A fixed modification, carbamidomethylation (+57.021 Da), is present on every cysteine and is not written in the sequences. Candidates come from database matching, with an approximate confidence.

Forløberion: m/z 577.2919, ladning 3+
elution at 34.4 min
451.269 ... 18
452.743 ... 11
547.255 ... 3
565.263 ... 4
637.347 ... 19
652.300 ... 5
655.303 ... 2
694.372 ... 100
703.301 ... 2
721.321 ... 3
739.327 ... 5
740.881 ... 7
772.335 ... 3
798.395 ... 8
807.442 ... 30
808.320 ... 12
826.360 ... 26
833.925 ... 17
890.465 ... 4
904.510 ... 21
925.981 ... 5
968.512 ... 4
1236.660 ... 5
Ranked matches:
1. SYDKASSSPLGWYIR (confidence 99%)
PTMs: none; Molecular formula: C79H116N20O24; Monoisotopic mass: 1728.8471 Da; Precursor error: +3.9 ppm; Explained intensity: 76%; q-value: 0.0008; Residues the ladder does not order: S1-K4, Y13-R15
Identified fragments:
- 451.269: y(3)
- 637.347: y(4)
- 694.372: y(5)
- 807.442: y(6)
- 904.510: y(7)
- 1236.660: y(11)
- 565.263: b(5)
- 652.300: b(6)
- 739.327: b(7)
- 826.360: b(8)
- 547.255: b(11)++
- 721.321: b(7)-H2O

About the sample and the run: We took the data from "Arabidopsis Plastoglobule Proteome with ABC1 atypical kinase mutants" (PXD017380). Organism: Arabidopsis thaliana. Thylakoids pelleted from leaf homogenate; plastoglobules released by sonication and floated on sucrose, lyophilized; SDS-PAGE, lanes cut into 7 or 9 slices, in-gel trypsin digestion; label-free nano-LC-MS/MS on Q Exactive. Sample conditions: strain: Col-0; time: 2.5 weeks growth; medium: soil, 16 hour photoperiod. Protein cleavage by trypsin. The measurements were made on Q Exactive.